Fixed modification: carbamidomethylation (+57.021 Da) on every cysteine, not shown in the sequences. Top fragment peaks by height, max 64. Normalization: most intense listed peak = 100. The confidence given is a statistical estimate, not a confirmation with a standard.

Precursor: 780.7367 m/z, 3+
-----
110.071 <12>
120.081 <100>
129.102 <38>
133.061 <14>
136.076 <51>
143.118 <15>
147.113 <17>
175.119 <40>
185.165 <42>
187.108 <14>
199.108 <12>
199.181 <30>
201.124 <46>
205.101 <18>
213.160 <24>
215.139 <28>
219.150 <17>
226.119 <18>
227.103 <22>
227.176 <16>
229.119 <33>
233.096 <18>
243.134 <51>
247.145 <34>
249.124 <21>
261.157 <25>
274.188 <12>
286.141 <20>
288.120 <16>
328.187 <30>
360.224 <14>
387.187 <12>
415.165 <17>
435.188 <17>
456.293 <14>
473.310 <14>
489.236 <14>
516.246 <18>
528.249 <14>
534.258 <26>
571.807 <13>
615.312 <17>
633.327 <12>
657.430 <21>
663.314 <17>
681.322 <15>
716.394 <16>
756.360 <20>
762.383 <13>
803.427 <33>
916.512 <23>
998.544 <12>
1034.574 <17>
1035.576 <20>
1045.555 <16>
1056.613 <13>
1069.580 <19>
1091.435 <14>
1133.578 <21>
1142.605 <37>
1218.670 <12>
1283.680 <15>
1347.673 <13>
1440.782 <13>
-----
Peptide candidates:
* TMAPGMEIIDPQNDGIAILVGGK: highly likely
Theoretical neutral mass: 2339.1865 Da
Share of listed intensity explained: 15%
Measured neutral mass: 2339.188 Da
Specificity: one end was not made by the enzyme
Order not fixed by the main ion series: T1-M2, A3-Q12, N13-I16, A17-I18
Peak annotations: 147.11 -> y(1), 261.16 -> y(3), 360.22 -> y(4), 473.31 -> y(5), 657.43 -> y(7), 1056.61 -> y(11), 233.10 -> b(2), 129.10 -> y(1)-H2O, 187.11 -> y(2)-NH3, 1045.56 -> y(21)-H2O++, 205.10 -> a(2)

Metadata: Cleaved with trypsin. Which instrument and fragmentation? Orbitrap Exploris 480 and HCD.